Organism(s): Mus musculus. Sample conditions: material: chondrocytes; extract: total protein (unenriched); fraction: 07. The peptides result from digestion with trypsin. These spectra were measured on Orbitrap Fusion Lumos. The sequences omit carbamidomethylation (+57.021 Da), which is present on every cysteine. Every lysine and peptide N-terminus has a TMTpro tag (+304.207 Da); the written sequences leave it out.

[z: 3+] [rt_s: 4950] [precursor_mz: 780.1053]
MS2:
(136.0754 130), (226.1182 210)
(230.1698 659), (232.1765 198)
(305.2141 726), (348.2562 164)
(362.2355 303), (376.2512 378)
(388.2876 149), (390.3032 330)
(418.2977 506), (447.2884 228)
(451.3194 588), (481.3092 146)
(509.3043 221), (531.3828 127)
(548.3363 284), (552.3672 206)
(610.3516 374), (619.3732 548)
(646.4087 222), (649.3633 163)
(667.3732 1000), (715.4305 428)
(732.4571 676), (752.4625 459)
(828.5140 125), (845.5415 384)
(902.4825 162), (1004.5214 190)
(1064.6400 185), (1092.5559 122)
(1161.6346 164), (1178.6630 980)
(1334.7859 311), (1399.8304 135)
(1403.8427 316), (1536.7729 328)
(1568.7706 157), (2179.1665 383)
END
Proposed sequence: ILDENDNRPQFLQK
P(correct): 90%
Formula: C91[13C]14H170N24[15N]4O31
Mass error: +0.1 ppm
Bonds covered: 6 of 13
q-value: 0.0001
Species: Mus musculus
Order taken from the database: E4-D6, N7-R8, P9-Q13
Identified fragments: 451.3194 [y1], 1064.6400 [y6], 1334.7859 [y8], 418.2977 [b1], 531.3828 [b2], 646.4087 [b3], 1004.5214 [b6], 390.3032 [a1], 305.2141 [tag ion]